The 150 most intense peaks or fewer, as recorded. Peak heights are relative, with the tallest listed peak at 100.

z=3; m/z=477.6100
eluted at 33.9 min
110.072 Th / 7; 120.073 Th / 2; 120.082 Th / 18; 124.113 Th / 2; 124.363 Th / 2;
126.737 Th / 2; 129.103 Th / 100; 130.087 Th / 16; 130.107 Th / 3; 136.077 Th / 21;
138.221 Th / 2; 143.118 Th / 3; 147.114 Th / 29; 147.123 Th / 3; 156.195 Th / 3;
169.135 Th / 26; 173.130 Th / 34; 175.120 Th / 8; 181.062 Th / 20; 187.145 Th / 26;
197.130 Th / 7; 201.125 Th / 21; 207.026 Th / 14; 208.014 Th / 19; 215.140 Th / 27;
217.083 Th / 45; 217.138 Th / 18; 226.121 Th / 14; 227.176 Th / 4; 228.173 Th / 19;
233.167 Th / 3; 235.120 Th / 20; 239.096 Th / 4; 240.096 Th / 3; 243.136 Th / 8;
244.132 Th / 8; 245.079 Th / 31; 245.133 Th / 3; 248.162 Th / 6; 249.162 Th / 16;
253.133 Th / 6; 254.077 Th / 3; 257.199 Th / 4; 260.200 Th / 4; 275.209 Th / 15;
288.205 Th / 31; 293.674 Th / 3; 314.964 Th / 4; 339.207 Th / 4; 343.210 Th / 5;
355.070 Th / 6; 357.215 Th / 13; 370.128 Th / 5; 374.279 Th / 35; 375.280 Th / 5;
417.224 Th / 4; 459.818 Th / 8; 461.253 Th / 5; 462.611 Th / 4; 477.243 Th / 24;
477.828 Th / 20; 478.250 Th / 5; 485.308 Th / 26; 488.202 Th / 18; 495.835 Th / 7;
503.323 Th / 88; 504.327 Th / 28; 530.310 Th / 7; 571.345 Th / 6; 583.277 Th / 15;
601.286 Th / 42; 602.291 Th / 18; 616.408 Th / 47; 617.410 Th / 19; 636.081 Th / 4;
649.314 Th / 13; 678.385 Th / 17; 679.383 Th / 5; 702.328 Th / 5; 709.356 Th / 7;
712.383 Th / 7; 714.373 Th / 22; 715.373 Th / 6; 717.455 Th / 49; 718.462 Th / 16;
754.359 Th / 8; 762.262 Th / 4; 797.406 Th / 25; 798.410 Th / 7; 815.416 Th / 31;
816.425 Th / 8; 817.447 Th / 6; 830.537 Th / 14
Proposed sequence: N(+0.98)EDKILTIEVKK
Conf.: 0.99
Modified residues: deamidation on N1
Elemental formula: C63H111N15O22
Theoretical neutral mass: 1429.8028 Da
Error: +3.7 ppm
Matched intensity: 62%
Neutral mass: 1429.808 Da
Matched peaks: y1-H2O+ at 129.10 | y1-NH3+ at 130.09 | y1-H2O+ isotope at 130.11 | y1+ at 147.11 | int(LT-CO) at 187.15 | int(LT-H2O) at 197.13 | int(LT) at 215.14 | a2+ at 217.08 | int(IL) at 227.18 | int(VK) at 228.17 | int(IE) at 243.14 | int(DK) at 244.13 | b2+ at 245.08 | int(DK) isotope at 245.13 | y2-H2O+ at 257.20 | y2+ at 275.21 | int(DKI) at 357.22 | y3+ at 374.28 | y3+ isotope at 375.28 | y4-H2O+ at 485.31 | b4+ at 488.20 | y4+ at 503.32 | y4+ isotope at 504.33 | b5-H2O+ at 583.28 | b5+ at 601.29 | b5+ isotope at 602.29 | y5+ at 616.41 | y5+ isotope at 617.41 | b6+ at 714.37 | b6+ isotope at 715.37 | y6+ at 717.46 | y6+ isotope at 718.46 | b7-H2O+ at 797.41 | b7-H2O+ isotope at 798.41 | b7+ at 815.42 | b7+ isotope at 816.43 | y7+ at 830.54

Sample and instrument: Source organism: Homo sapiens. The sample was digested using trypsin. Ions fragmented via HCD.